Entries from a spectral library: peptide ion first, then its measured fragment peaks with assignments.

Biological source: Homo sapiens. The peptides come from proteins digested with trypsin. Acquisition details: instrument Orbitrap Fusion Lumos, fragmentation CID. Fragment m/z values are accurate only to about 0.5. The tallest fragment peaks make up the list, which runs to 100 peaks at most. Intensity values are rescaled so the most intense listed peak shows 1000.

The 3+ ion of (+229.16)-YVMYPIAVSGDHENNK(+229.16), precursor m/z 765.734
m/z 786.45 (1000) [b4]  m/z 733.44 (718) [y4]  m/z 604.38 (686) [y3]  m/z 1069.78 (676)  m/z 787.45 (641) [b4 isotope]
m/z 565.58 (585) [y8²⁺]  m/z 846.97 (554)  m/z 435.90 (511) [y5²⁺]  m/z 754.37 (460)  m/z 1129.61 (411) [y8]
m/z 623.37 (410) [b3]  m/z 1068.59 (409)  m/z 1426.77 (401)  m/z 1067.65 (395) [b7]  m/z 442.39 (389) [b5²⁺]
m/z 1070.84 (387)  m/z 1130.61 (367) [y8 isotope]  m/z 960.79 (363) [b15²⁺]  m/z 734.42 (331) [y4 isotope]  m/z 782.12 (327) [b12²⁺]
m/z 961.45 (320)  m/z 755.66 (313) [y12²⁺]  m/z 952.26 (296) [y15²⁺]  m/z 605.43 (295) [y3 isotope]  m/z 1042.55 (285) [y7]
m/z 490.29 (277) [y2]  m/z 996.61 (268) [b6]  m/z 499.03 (263)  m/z 929.56 (262)  m/z 1043.51 (260)
m/z 870.47 (258) [y5]  m/z 376.29 (257) [y1]  m/z 534.46 (256)  m/z 615.03 (242) [y9²⁺]  m/z 745.49 (240)
m/z 1167.72 (235)  m/z 760.04 (235) [precursor-H2O³⁺]  m/z 521.94 (227) [y7²⁺]  m/z 650.62 (224) [y10²⁺]  m/z 1166.70 (219) [b8]
m/z 837.68 (219)  m/z 997.56 (209) [b6 isotope]  m/z 603.47 (204)  m/z 751.04 (203)  m/z 1425.73 (195) [b11]
m/z 871.42 (185) [y5 isotope]  m/z 903.94 (181)  m/z 744.65 (180)  m/z 746.68 (178)  m/z 492.32 (175) [b2]
m/z 393.31 (164) [b1]  m/z 716.44 (161) [y4-NH3]  m/z 747.90 (160)  m/z 1034.09 (157)  m/z 902.93 (152)
m/z 624.39 (149) [b3 isotope]  m/z 230.21 (147)  m/z 458.30 (145)  m/z 1071.49 (140)  m/z 493.41 (140)
m/z 757.49 (132)  m/z 1254.75 (129)  m/z 846.36 (128) [b13²⁺]  m/z 1074.64 (127)  m/z 1112.55 (125) [y8-NH3]
m/z 557.03 (121)  m/z 738.60 (119)  m/z 1373.84 (108)  m/z 1060.81 (108)  m/z 587.48 (105)
m/z 513.38 (104)  m/z 556.28 (102)  m/z 832.76 (102)  m/z 712.48 (102)  m/z 1228.69 (101) [y9]
m/z 715.44 (101) [y4-H2O]  m/z 969.82 (100)  m/z 739.28 (95)  m/z 1189.61 (95)  m/z 1061.70 (95)
m/z 640.32 (93)  m/z 1229.66 (91) [y9 isotope]  m/z 641.51 (90)  m/z 427.42 (87)  m/z 1253.71 (86) [b9]
m/z 475.86 (85)  m/z 1300.67 (84)  m/z 1062.75 (83)  m/z 504.39 (80)  m/z 1374.93 (80)
m/z 1372.85 (80)  m/z 491.35 (79) [y2 isotope]  m/z 1025.55 (78) [y7-NH3]  m/z 741.95 (78)  m/z 859.82 (75)
m/z 1188.67 (74)  m/z 756.55 (74)  m/z 1111.52 (73) [y8-H2O]  m/z 572.38 (71)  m/z 1376.76 (71)
Certainty: confident

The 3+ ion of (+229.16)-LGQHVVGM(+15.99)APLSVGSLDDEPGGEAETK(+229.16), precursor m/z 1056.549
m/z 1017.62 (1000) [y8]  m/z 1076.45 (542) [b19²⁺]  m/z 1018.61 (403) [y8 isotope]  m/z 1012.12 (372)  m/z 759.22 (307) [b13-H2O²⁺]
m/z 954.40 (284) [b17²⁺]  m/z 675.18 (272) [b11²⁺]  m/z 1633.84 (263) [y14]  m/z 709.52 (248)  m/z 1376.71 (243) [y11]
m/z 1138.68 (233) [b9]  m/z 887.82 (226)  m/z 1634.86 (221) [y14 isotope]  m/z 1015.87 (221) [y18²⁺]  m/z 863.58 (220) [b6 or y6]
m/z 570.07 (212) [b9²⁺]  m/z 1139.67 (204) [b9 isotope]  m/z 1035.51 (193)  m/z 1146.67 (192) [y9]  m/z 831.41 (179)
m/z 1246.47 (175) [b23²⁺]  m/z 1261.66 (173) [y10]  m/z 764.52 (167) [b5]  m/z 677.46 (159) [y4]  m/z 864.51 (149)
m/z 1153.38 (148) [b21²⁺ or y21²⁺]  m/z 796.72 (127) [b14²⁺]  m/z 920.51 (125) [y7]  m/z 1377.67 (122) [y11 isotope]  m/z 1067.60 (113) [b8]
m/z 1349.81 (110)  m/z 1262.66 (104) [y10 isotope]  m/z 1346.68 (93)  m/z 1489.80 (93) [y12]  m/z 1534.88 (92) [b13]
m/z 1016.93 (91)  m/z 509.45 (89) [y8²⁺]  m/z 1388.21 (83)  m/z 1147.63 (82) [y9 isotope]  m/z 840.26 (82) [b15²⁺]
m/z 534.57 (80) [b8²⁺]  m/z 767.88 (79)  m/z 1011.43 (78)  m/z 1044.32 (78)  m/z 665.44 (77) [b4]
m/z 1024.85 (76)  m/z 1348.90 (73) [b11]  m/z 1182.26 (72)  m/z 477.35 (70) [y2]  m/z 1535.90 (69) [b13 isotope]
m/z 1074.74 (69)  m/z 661.14 (69)  m/z 606.39 (68) [y3]  m/z 1128.62 (67) [y9-H2O]  m/z 1282.24 (66)
m/z 910.79 (65)  m/z 1247.20 (62)  m/z 896.83 (62)  m/z 1003.65 (62)  m/z 1397.02 (61)
m/z 867.25 (61)  m/z 1558.84 (57) [y13-H2O]  m/z 1013.80 (57)  m/z 678.37 (55) [y4 isotope]  m/z 1490.78 (54) [y12 isotope]
m/z 1039.67 (54) [a8]  m/z 719.00 (53)  m/z 1036.49 (53)  m/z 528.39 (52) [b3]  m/z 1577.85 (52)
m/z 979.54 (52)  m/z 710.27 (52)  m/z 921.72 (51)  m/z 1202.80 (51) [y22²⁺]  m/z 1029.34 (49)
m/z 1279.80 (49)  m/z 460.96 (48)  m/z 718.30 (47)  m/z 736.39 (47)  m/z 1019.47 (47)
m/z 919.48 (46)  m/z 1026.53 (46)  m/z 1280.72 (45)  m/z 1436.86 (45)  m/z 945.15 (44)
m/z 1615.87 (44) [y14-H2O]  m/z 980.16 (43)  m/z 1002.80 (43)  m/z 882.85 (42)  m/z 1237.53 (41)
m/z 1045.10 (41)  m/z 1819.92 (41) [y16]  m/z 1038.79 (40)  m/z 1144.64 (39)  m/z 1124.91 (38)
m/z 1029.95 (38)  m/z 1435.83 (37) [b12]  m/z 999.57 (37) [y8-H2O]  m/z 1006.98 (36)  m/z 799.44 (35)
Certainty: confident

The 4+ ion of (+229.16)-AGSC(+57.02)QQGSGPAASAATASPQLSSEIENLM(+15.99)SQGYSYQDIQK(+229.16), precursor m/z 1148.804
m/z 1446.87 (1000)  m/z 1446.09 (546) [y23²⁺]  m/z 1402.94 (512)  m/z 843.22 (384)  m/z 1403.73 (322)
m/z 1481.95 (253)  m/z 1532.73 (211)  m/z 1567.97 (208)  m/z 861.54 (190) [b6]  m/z 766.12 (179) [b15²⁺]
m/z 1131.59 (161) [a10]  m/z 1568.77 (151)  m/z 807.73 (139)  m/z 1402.08 (137) [y22²⁺]  m/z 721.55 (134)
m/z 489.38 (134)  m/z 886.85 (132)  m/z 1482.70 (125)  m/z 1005.63 (121) [b8 or y6-H2O]  m/z 1110.61 (115) [y7]
m/z 1117.68 (114)  m/z 918.39 (111) [b7]  m/z 651.41 (110) [b12²⁺]  m/z 1447.70 (107)  m/z 1082.90 (103)
m/z 844.07 (102)  m/z 1301.51 (101) [b12]  m/z 1016.70 (100)  m/z 1026.57 (97)  m/z 1437.65 (96)
m/z 1922.81 (96)  m/z 1451.25 (95)  m/z 376.27 (92) [y1]  m/z 1063.61 (91)  m/z 1102.04 (86)
m/z 1302.80 (84)  m/z 862.39 (83) [b6 isotope]  m/z 1646.92 (80)  m/z 1051.55 (80)  m/z 1330.68 (79) [y9]
m/z 1381.96 (79)  m/z 1233.15 (77) [y19²⁺]  m/z 1062.44 (76) [b9]  m/z 877.54 (76)  m/z 1331.73 (76) [y9 isotope]
m/z 652.28 (76)  m/z 961.19 (76)  m/z 1098.77 (75)  m/z 1023.62 (73) [y6]  m/z 1132.63 (73)
m/z 732.49 (72) [y4]  m/z 1442.29 (72)  m/z 1279.74 (72)  m/z 816.68 (71)  m/z 1263.18 (71)
m/z 1055.95 (70)  m/z 869.47 (69)  m/z 1034.14 (69)  m/z 1531.78 (68) [y25²⁺]  m/z 1111.68 (67) [y7 isotope]
m/z 1128.62 (65)  m/z 1231.68 (65)  m/z 1473.16 (65)  m/z 1003.40 (64)  m/z 687.07 (64)
m/z 798.88 (64)  m/z 1064.71 (63)  m/z 695.16 (63)  m/z 1393.94 (62)  m/z 1273.78 (62) [y8]
m/z 863.34 (62)  m/z 685.78 (61)  m/z 1096.55 (61)  m/z 1006.54 (61)  m/z 1533.59 (60)
m/z 1632.31 (59)  m/z 1239.58 (59)  m/z 1113.46 (59)  m/z 1218.80 (58)  m/z 903.59 (58) [y13²⁺]
m/z 872.61 (57)  m/z 896.59 (57)  m/z 974.54 (57)  m/z 617.32 (54)  m/z 860.53 (54) [y5]
m/z 920.40 (53)  m/z 935.98 (53)  m/z 523.20 (52)  m/z 1380.36 (52)  m/z 919.29 (52) [b7 isotope]
m/z 847.39 (52)  m/z 730.76 (51)  m/z 774.30 (51)  m/z 895.74 (50)  m/z 1328.04 (50)
m/z 1234.77 (50)  m/z 891.92 (50)  m/z 1406.77 (50)  m/z 733.39 (50)  m/z 1791.92 (50)
Certainty: confident

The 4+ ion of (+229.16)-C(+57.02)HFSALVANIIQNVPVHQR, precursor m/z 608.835
m/z 636.36 (1000) [y5]  m/z 672.05 (702) [b10²⁺]  m/z 695.03 (653) [y12²⁺]  m/z 473.36 (634) [b6²⁺]  m/z 416.80 (603) [b5²⁺]
m/z 600.02 (563)  m/z 744.62 (514) [y13²⁺]  m/z 522.94 (454) [b7²⁺]  m/z 849.63 (431) [y7 or b13²⁺]  m/z 834.17 (409)
m/z 880.20 (388) [y16²⁺]  m/z 836.36 (372) [y15²⁺]  m/z 835.25 (322)  m/z 615.50 (322) [b9²⁺]  m/z 659.53 (309) [y11²⁺]
m/z 407.83 (281)  m/z 801.16 (273) [y14²⁺]  m/z 527.30 (246) [b2]  m/z 558.36 (230) [b8²⁺ or y15³⁺]  m/z 545.96 (226) [y9²⁺]
m/z 381.32 (222) [b4²⁺]  m/z 566.80 (196)  m/z 585.06 (186)  m/z 601.58 (174)  m/z 591.00 (171)
m/z 728.38 (159) [b11²⁺]  m/z 778.94 (153)  m/z 637.37 (144) [y5 isotope]  m/z 792.69 (132) [b12²⁺]  m/z 524.30 (131)
m/z 337.73 (129) [b3²⁺]  m/z 594.21 (127)  m/z 459.21 (126)  m/z 899.10 (122) [b14²⁺]  m/z 729.11 (122)
m/z 372.29 (122)  m/z 489.27 (110) [y8²⁺]  m/z 674.68 (110)  m/z 602.65 (106)  m/z 977.58 (101) [y8]
m/z 486.22 (101)  m/z 686.47 (99)  m/z 662.73 (97)  m/z 376.30 (96)  m/z 318.72 (95) [y5²⁺]
m/z 560.96 (93)  m/z 508.87 (90)  m/z 548.33 (87)  m/z 480.36 (86)  m/z 811.68 (85)
m/z 592.70 (84)  m/z 528.42 (77) [b2 isotope]  m/z 850.53 (76)  m/z 741.68 (71)  m/z 719.73 (69)
m/z 533.53 (69)  m/z 323.76 (68)  m/z 753.51 (67)  m/z 798.35 (65)  m/z 573.63 (63)
m/z 402.76 (63)  m/z 549.33 (62)  m/z 301.85 (62)  m/z 595.31 (61)  m/z 675.47 (60)
m/z 513.89 (60)  m/z 557.42 (60)  m/z 505.40 (59)  m/z 619.48 (57)  m/z 736.46 (56)
m/z 754.99 (55)  m/z 448.24 (54)  m/z 735.54 (54) [y6]  m/z 440.22 (53) [y3]  m/z 598.78 (52)
m/z 356.14 (52)  m/z 588.02 (52)  m/z 603.40 (51)  m/z 871.36 (50)  m/z 597.83 (49)
m/z 576.04 (48)  m/z 596.49 (48)  m/z 230.19 (48)  m/z 464.40 (48)  m/z 837.22 (48)
m/z 586.01 (47)  m/z 572.68 (47)  m/z 459.83 (47)  m/z 472.37 (46)  m/z 647.48 (46)
m/z 825.45 (45)  m/z 658.39 (45)  m/z 978.54 (45) [y8 isotope]  m/z 551.43 (44)  m/z 713.46 (43)
m/z 646.46 (42) [a3]  m/z 712.47 (41)  m/z 618.47 (41)  m/z 826.69 (41)  m/z 828.43 (40)
Certainty: confident